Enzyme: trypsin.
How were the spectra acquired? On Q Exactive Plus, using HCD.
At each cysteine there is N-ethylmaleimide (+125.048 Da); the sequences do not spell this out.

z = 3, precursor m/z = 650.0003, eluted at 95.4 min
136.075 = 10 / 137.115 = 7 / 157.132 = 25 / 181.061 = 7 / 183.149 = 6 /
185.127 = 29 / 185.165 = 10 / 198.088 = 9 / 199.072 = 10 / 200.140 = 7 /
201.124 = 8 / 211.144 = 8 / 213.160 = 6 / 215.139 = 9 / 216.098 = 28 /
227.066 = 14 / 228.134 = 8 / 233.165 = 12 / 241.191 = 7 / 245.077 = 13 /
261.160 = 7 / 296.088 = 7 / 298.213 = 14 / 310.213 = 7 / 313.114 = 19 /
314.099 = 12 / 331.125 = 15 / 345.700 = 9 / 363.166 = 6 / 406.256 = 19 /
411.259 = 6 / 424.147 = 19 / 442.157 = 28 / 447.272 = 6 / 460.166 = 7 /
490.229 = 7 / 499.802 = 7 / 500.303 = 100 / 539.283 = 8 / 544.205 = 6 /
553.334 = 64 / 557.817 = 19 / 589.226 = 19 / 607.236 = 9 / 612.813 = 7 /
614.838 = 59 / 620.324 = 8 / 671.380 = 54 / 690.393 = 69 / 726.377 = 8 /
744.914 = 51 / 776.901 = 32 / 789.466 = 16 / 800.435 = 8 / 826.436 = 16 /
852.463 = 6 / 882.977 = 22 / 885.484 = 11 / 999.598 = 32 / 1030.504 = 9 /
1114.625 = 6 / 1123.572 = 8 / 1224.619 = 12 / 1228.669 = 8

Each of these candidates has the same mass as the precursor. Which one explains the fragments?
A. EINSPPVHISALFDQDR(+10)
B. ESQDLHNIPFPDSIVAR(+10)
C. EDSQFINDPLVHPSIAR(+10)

EDSQFINDPLVHPSIAR(+10), option C. Matched b and y ions per candidate: 1 for A, 3 for B and 17 for C.

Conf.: confident
Matched peaks: 183.15 = int PL-28, 185.13 = y1, 185.17 = int LV-28, 198.09 = int SQ-18, 200.14 = int IN-28, 201.12 = int SI, 211.14 = int PL, 213.16 = int LV, 216.10 = int SQ, 227.07 = b2-18, 228.13 = int IN, 233.17 = int FI-28, 245.08 = b2, 261.16 = int FI, 310.21 = int PLV, 313.11 = int DSQ-18, 314.10 = b3-18, 331.13 = int DSQ, 345.70 = y6^2+, 363.17 = int SQF, 442.16 = b4-18, 447.27 = int PLVH, 460.17 = b4, 490.23 = int FIND, 500.30 = y9^2+, 553.33 = y5, 557.82 = y10^2+, 589.23 = b5-18, 607.24 = b5, 614.84 = y11^2+, 671.38 = y12^2+, 690.39 = y6, 744.91 = y13^2+, 789.47 = y7, 800.44 = y14-17^2+, 852.46 = y15^2+, 999.60 = y9, 1114.63 = y10, 1228.67 = y11